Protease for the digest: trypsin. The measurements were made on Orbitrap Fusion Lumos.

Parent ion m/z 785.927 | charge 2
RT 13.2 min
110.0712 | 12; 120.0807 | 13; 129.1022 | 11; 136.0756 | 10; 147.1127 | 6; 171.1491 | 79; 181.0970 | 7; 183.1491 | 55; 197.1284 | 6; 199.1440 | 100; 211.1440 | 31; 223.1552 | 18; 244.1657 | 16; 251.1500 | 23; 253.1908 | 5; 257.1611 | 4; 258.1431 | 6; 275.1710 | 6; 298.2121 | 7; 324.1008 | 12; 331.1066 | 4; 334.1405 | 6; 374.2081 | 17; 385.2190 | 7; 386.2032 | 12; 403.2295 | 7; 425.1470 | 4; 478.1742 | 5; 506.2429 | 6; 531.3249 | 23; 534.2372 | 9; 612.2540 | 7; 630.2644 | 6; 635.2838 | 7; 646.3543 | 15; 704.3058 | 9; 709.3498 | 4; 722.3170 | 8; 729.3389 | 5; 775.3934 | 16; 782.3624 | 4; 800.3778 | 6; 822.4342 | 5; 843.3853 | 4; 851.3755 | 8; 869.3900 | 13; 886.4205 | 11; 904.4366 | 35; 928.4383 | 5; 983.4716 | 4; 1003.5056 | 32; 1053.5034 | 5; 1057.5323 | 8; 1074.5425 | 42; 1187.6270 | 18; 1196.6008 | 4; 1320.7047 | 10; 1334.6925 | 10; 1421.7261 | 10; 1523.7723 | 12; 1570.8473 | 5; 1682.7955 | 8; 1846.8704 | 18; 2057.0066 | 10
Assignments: 147.1127 [y1], 244.1657 [y2], 1320.7047 [y12], 251.1500 [b2], 709.3498 [b6], 822.4342 [b7], 129.1022 [y1-H2O], 1196.6008 [b11-H2O], 223.1552 [a2], 1570.8473 [precursor], 110.0712 [imm(H)], 120.0807 [imm(F)]
Peptide matches: {"HLTVEELFGTSLPK": 0.90}
Elemental formula: C72H115N17O22
Calculated monoisotopic mass: 1569.8403 Da
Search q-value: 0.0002
Observed mass: 1569.839 Da